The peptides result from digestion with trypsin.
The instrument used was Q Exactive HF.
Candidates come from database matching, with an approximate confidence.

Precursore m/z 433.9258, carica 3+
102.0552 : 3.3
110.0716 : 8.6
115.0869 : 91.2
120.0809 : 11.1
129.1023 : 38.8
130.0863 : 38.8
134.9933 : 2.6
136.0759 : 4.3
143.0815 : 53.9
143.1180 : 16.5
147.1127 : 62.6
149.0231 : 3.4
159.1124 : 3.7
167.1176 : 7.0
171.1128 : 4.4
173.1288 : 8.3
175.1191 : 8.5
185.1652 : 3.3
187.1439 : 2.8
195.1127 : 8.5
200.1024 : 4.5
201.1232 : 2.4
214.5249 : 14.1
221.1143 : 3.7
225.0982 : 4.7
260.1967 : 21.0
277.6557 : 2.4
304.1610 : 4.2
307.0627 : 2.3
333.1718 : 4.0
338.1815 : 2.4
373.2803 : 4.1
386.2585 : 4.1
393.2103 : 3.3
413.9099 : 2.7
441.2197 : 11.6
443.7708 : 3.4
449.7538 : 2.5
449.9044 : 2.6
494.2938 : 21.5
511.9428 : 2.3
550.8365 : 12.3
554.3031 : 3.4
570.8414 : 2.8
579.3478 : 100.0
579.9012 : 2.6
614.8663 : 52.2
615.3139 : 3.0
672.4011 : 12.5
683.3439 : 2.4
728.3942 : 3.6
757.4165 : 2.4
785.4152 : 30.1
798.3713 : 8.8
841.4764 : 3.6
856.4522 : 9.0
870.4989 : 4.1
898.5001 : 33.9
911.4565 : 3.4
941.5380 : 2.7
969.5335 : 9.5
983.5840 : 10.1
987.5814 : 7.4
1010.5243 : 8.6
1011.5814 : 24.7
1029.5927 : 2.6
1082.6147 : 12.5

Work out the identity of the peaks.
102.0552,Imm-E
115.0869,a2
129.1023,y1-H2O
130.0863,y1-NH3
143.0815,b2
143.1180,int GL-CO
147.1127,y1
171.1128,int GL
187.1439,y3++
200.1024,b3
260.1967,y2
373.2803,y3
386.2585,y6++
443.7708,y7++
494.2938,y8++
550.8365,y9++
579.3478,y10++
614.8663,y11++
987.5814,y8

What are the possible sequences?
AAGLTDRIELLK (confident, 99%)